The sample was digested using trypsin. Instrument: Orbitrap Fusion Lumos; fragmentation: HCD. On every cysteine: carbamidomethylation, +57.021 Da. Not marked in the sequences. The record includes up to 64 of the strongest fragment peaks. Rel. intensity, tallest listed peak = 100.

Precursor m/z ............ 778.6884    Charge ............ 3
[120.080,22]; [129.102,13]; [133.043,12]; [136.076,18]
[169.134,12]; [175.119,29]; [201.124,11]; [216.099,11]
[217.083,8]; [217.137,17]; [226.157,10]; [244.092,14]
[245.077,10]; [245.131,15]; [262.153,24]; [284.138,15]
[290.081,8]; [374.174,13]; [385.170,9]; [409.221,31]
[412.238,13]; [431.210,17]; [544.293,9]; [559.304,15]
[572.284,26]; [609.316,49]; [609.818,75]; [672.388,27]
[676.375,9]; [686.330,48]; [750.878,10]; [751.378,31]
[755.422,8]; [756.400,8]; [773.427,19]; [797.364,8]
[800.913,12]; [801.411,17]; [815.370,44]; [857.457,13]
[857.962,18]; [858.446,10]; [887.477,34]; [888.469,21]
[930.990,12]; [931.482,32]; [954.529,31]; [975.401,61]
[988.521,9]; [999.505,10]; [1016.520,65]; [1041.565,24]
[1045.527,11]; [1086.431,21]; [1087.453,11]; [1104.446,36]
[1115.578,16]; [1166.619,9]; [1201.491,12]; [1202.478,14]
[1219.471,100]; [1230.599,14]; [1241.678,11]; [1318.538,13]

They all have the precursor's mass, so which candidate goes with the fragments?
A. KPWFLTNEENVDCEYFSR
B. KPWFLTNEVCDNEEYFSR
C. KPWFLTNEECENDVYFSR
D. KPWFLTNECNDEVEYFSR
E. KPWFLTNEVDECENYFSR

E; KPWFLTNEVDECENYFSR. Count of matched b and y ions: 12 for A, 14 for B, 12 for C, 12 for D and 18 for E.

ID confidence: very strong, 99%
Annotated peaks: 120.080 -> imm(F), 133.043 -> imm(C(cam)), 136.076 -> imm(Y), 175.119 -> y1, 216.099 -> internal-TN, 217.083 -> internal-DE-CO, 226.157 -> b2, 244.092 -> internal-NE, 245.077 -> internal-DE, 262.153 -> y2, 284.138 -> internal-PW, 290.081 -> internal-EC, 409.221 -> y3, 412.238 -> b3, 431.210 -> internal-PWF, 544.293 -> internal-PWFL, 559.304 -> b4, 572.284 -> y4, 672.388 -> b5, 686.330 -> y5, 755.422 -> b6-H2O, 756.400 -> b6-NH3, 773.427 -> b6, 797.364 -> y6-H2O, 815.370 -> y6, 887.477 -> b7, 975.401 -> y7, 988.521 -> a8, 999.505 -> b8-NH3, 1016.520 -> b8, 1086.431 -> y8-H2O, 1104.446 -> y8, 1115.578 -> b9, 1219.471 -> y9, 1318.538 -> y10